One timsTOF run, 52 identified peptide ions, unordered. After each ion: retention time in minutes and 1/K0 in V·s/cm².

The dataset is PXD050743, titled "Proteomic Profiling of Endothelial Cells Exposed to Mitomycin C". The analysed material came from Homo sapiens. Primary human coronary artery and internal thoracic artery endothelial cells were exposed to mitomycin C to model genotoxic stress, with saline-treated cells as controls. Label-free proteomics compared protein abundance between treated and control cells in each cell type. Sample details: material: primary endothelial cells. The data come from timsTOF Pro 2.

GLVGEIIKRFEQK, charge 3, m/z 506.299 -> 1/K0 0.771, RT 48.6 min
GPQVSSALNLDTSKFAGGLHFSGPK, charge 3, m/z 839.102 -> 1/K0 1.065, RT 45.5 min
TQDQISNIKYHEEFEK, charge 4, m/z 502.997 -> 1/K0 0.804, RT 17.9 min
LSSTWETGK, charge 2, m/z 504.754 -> 1/K0 0.807, RT 13.5 min
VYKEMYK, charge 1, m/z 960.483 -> 1/K0 1.275, RT 8.0 min
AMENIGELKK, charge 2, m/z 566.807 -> 1/K0 0.880, RT 14.0 min
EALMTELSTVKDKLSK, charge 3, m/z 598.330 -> 1/K0 0.822, RT 39.2 min
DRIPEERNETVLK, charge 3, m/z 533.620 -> 1/K0 0.798, RT 13.0 min
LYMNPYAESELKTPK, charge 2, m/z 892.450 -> 1/K0 1.140, RT 28.8 min
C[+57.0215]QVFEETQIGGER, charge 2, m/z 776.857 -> 1/K0 0.969, RT 22.8 min
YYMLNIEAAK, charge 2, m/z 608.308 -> 1/K0 0.970, RT 35.6 min
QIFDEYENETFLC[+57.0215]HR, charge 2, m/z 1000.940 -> 1/K0 1.134, RT 38.4 min
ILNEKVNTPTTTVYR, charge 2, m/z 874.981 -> 1/K0 1.087, RT 20.9 min
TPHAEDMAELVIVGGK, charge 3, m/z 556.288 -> 1/K0 0.824, RT 37.3 min
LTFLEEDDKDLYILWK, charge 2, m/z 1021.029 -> 1/K0 1.221, RT 57.6 min
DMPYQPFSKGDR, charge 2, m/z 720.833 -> 1/K0 0.966, RT 22.1 min
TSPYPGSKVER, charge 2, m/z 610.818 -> 1/K0 0.929, RT 8.5 min
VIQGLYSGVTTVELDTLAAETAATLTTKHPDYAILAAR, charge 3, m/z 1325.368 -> 1/K0 1.337, RT 61.8 min
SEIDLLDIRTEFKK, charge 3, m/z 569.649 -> 1/K0 0.828, RT 41.8 min
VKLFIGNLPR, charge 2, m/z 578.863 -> 1/K0 0.878, RT 36.2 min
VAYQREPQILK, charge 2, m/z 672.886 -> 1/K0 0.953, RT 17.1 min
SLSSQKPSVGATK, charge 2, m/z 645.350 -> 1/K0 0.929, RT 8.4 min
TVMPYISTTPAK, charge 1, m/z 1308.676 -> 1/K0 1.552, RT 29.0 min
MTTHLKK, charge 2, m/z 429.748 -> 1/K0 0.770, RT 5.5 min
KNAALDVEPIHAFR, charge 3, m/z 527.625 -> 1/K0 0.822, RT 27.5 min
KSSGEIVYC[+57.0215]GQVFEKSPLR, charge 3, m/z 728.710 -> 1/K0 0.952, RT 29.6 min
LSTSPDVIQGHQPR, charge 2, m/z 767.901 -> 1/K0 1.047, RT 15.6 min
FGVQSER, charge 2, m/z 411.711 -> 1/K0 0.753, RT 9.8 min
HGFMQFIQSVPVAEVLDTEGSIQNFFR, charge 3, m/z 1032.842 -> 1/K0 1.024, RT 63.2 min
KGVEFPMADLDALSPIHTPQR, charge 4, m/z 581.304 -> 1/K0 0.839, RT 52.3 min
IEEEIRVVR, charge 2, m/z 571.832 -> 1/K0 0.883, RT 16.9 min
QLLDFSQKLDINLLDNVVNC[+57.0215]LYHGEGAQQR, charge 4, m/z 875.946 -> 1/K0 1.030, RT 61.8 min
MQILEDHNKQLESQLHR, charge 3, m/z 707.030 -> 1/K0 0.924, RT 20.6 min
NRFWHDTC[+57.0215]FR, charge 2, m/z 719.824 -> 1/K0 0.971, RT 18.1 min
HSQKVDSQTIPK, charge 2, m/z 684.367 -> 1/K0 0.965, RT 7.4 min
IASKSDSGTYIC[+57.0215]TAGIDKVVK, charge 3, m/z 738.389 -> 1/K0 0.962, RT 25.9 min
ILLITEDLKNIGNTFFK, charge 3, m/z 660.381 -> 1/K0 0.910, RT 60.8 min
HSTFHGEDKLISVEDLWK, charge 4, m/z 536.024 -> 1/K0 0.854, RT 40.4 min
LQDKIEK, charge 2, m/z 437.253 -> 1/K0 0.806, RT 7.1 min
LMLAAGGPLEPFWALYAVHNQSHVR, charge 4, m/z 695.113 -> 1/K0 0.917, RT 60.0 min
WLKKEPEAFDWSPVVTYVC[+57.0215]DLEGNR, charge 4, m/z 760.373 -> 1/K0 0.974, RT 58.0 min
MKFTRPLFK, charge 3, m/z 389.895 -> 1/K0 0.702, RT 20.8 min
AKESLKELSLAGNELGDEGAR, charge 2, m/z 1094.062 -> 1/K0 1.185, RT 27.2 min
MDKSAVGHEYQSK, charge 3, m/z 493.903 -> 1/K0 0.803, RT 7.0 min
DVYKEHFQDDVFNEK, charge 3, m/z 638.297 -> 1/K0 0.857, RT 24.5 min
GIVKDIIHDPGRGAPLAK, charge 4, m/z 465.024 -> 1/K0 0.834, RT 23.4 min
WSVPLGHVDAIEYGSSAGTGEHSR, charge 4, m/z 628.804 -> 1/K0 0.915, RT 37.7 min
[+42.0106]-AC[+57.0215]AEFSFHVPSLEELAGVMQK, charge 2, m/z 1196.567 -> 1/K0 1.310, RT 62.1 min
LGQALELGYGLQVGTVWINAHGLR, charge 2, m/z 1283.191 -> 1/K0 1.452, RT 59.6 min
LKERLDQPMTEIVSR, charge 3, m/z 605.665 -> 1/K0 0.820, RT 24.7 min
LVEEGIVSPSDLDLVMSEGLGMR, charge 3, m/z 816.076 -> 1/K0 1.020, RT 61.2 min
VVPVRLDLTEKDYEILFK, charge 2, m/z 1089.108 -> 1/K0 1.246, RT 52.6 min